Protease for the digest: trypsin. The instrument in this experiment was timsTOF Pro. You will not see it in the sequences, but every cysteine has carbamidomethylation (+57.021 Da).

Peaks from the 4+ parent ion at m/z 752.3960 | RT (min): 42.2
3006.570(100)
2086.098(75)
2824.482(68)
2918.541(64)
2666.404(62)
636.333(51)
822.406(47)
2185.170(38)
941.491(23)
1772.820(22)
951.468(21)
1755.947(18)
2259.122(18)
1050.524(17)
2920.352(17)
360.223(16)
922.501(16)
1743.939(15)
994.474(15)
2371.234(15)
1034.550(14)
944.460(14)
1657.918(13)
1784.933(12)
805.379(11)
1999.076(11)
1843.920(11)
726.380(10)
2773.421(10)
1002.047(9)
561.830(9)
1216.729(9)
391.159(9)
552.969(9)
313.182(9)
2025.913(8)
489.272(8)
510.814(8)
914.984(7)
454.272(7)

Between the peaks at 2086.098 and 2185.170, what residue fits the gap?
A difference of 99.072 is observed; it matches valine (V), residue mass 99.068.

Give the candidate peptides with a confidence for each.
SPGVTVRPIITLGGEHEVNEVWFENVK
Estimated confidence: 99%

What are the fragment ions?
360.223 (y3); 391.159 (int. FEN); 454.272 (b9^2); 489.272 (y4); 510.814 (b10^2); 636.333 (y5); 805.379 (y6-NH3); 822.406 (y6); 922.501 (y24^3); 941.491 (y25^3); 1034.550 (b20-H2O^2); 1050.524 (y8); 1216.729 (b12-H2O); 1743.939 (b17); 1772.820 (y15); 2086.098 (b20); 2185.170 (b21); 2371.234 (b22); 2666.404 (y23); 3006.570 (precursor)

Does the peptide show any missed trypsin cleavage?
No, none.

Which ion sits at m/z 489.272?
Assignment for m/z 489.272: y4, i.e. the last 4 residues (ENVK), charge 1+.